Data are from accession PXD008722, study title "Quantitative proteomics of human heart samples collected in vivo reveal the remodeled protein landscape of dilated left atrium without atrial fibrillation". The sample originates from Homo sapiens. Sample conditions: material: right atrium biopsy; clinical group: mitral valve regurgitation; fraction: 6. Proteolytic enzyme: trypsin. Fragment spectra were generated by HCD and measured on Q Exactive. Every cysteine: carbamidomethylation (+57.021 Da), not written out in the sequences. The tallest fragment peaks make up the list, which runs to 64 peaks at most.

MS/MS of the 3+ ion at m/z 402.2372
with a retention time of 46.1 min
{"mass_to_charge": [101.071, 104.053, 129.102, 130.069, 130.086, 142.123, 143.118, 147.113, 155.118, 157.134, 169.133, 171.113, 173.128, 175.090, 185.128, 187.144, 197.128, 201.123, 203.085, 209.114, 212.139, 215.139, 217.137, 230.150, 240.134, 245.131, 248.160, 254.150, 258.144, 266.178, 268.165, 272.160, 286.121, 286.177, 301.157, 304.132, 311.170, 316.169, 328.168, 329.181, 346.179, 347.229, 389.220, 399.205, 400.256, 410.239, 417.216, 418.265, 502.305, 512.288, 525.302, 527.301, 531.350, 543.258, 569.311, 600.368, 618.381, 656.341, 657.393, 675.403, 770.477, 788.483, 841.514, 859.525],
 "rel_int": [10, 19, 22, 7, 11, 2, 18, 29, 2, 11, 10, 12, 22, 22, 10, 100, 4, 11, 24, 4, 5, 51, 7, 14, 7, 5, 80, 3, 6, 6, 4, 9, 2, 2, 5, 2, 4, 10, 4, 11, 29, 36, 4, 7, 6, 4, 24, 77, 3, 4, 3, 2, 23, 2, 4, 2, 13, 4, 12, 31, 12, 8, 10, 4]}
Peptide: TLMALGSLAVTK
Probability: 99%
Modifications: none
Formula: C53H97N13O16S
Calculated monoisotopic mass: 1203.6897 Da
Precursor error: +0.1 ppm
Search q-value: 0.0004
Fragment assignments: a_2 = 187.144 | y_2 = 248.160 | y_4 = 418.265 | b_2 = 215.139 | y_3 = 347.229 | y_7 = 675.403 | b_3 = 346.179 | y_1 = 147.113 | internal-MA = 203.085 | b_4 = 417.216 | y_5 = 531.350 | y_1-H2O = 129.102 | internal-MA-CO = 175.090 | imm M = 104.053 | internal-LG-CO = 143.118 | y_2-H2O = 230.150 | y_6 = 618.381 | y_8-H2O = 770.477 | y_7-H2O = 657.393 | internal-LG = 171.113 | y_1-NH3 = 130.086 | internal-ALGS = 329.181 | y_4-NH3²⁺ = 201.123 | internal-AL-CO = 157.134 | internal-AL = 185.128 | internal-LMA = 316.169 | y_9-H2O = 841.514 | internal-SLA = 272.160 | y_8 = 788.483 | internal-LGS-H2O = 240.134 | b_4-H2O = 399.205 | internal-LM-CO = 217.137 | internal-LGS = 258.144 | y_5²⁺ = 266.178 | y_4-H2O = 400.256 | internal-LM = 245.131 | b_3-H2O = 328.168 | b_6-H2O = 569.311 | y_9 = 859.525 | b_5-H2O = 512.288 | b_2-H2O = 197.128 | b_7-H2O = 656.341 | a_4 = 389.220 | internal-SLA-H2O = 254.150 | y_6-H2O = 600.368